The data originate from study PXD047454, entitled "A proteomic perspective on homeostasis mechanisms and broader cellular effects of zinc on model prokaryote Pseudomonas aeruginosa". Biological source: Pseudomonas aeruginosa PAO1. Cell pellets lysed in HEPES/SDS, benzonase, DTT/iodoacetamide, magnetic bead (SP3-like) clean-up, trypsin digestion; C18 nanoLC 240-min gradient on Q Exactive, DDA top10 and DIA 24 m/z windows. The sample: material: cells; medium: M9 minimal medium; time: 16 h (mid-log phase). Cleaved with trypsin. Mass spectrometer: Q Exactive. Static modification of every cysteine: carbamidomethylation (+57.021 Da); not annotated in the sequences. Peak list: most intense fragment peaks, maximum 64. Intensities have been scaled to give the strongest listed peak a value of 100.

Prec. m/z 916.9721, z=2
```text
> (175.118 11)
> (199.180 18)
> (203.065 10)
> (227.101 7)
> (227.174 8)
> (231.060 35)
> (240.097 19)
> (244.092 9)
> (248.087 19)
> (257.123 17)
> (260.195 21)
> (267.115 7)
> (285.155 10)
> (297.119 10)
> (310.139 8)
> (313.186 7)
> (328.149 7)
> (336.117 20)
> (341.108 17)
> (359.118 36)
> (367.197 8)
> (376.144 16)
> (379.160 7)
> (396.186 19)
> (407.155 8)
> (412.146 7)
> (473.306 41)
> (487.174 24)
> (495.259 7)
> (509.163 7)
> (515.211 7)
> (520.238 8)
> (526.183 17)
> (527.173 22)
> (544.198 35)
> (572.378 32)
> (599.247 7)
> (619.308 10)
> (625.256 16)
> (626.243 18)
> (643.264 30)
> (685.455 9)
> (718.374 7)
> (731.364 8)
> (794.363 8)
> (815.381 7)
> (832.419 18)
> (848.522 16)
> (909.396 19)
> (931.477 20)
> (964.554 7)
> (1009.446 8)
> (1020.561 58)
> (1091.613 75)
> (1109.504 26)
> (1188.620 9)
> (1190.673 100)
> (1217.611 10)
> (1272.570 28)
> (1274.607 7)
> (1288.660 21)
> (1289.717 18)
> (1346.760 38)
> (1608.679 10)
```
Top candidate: DDQQGVVAGDYIVNVLK
How sure: confident
Modified residues: none | Formula: C80H129N21O28 | Theoretical neutral mass: 1831.9316 Da | Intensity explained: 62% | Bonds covered: 12 of 16 | From protein: Amino acid binding protein (PA4913, Q9HUQ0) | Protein positions: 148-164 | Protein's organism: Pseudomonas aeruginosa
Explained peaks:
mz,ion
203.07,a(2)
231.06,b(2)
244.09,internal DQ
257.12,internal QQ
260.20,y(2)
285.16,internal QGV
313.19,internal VNV
336.12,internal GDY
341.11,b(3)-H2O
359.12,b(3)
407.16,internal AGDY
473.31,y(4)
487.17,b(4)
526.18,b(5)-H2O
527.17,b(5)-NH3
544.20,b(5)
572.38,y(5)
625.26,b(6)-H2O
626.24,b(6)-NH3
643.26,b(6)
685.46,y(6)
848.52,y(7)
1020.56,y(9)
1091.61,y(10)
1190.67,y(11)
1346.76,y(13)